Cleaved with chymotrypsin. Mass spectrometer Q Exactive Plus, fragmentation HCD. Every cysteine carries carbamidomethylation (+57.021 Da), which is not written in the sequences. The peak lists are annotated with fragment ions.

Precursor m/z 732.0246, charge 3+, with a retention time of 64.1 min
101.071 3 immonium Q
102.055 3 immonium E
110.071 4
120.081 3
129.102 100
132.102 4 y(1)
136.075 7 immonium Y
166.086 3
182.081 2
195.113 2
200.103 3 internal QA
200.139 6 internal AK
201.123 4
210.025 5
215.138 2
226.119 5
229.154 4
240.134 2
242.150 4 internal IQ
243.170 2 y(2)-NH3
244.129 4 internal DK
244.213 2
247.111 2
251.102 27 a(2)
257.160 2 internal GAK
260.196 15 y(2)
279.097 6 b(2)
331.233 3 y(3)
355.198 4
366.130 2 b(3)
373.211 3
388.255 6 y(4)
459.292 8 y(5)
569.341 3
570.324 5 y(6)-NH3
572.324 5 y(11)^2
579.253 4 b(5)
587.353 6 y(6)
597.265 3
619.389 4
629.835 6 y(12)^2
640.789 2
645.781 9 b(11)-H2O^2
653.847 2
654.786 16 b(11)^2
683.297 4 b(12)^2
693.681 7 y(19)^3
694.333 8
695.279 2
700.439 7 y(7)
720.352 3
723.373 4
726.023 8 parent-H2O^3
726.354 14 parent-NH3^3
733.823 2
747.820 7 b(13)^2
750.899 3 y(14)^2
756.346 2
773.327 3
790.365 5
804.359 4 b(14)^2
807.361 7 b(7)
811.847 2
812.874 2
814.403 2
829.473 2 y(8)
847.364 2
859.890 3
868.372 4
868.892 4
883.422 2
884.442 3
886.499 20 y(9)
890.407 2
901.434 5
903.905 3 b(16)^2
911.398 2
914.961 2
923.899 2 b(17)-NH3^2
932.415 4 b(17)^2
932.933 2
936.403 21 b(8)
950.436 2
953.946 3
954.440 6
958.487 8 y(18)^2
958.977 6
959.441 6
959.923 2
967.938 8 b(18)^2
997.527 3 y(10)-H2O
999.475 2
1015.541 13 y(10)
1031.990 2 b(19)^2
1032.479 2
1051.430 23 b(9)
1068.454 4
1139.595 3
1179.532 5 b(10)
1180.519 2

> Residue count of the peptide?
Residues: 20.

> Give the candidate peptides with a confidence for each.
DYSGRDLEDKEGEIQAGAKL (0.99)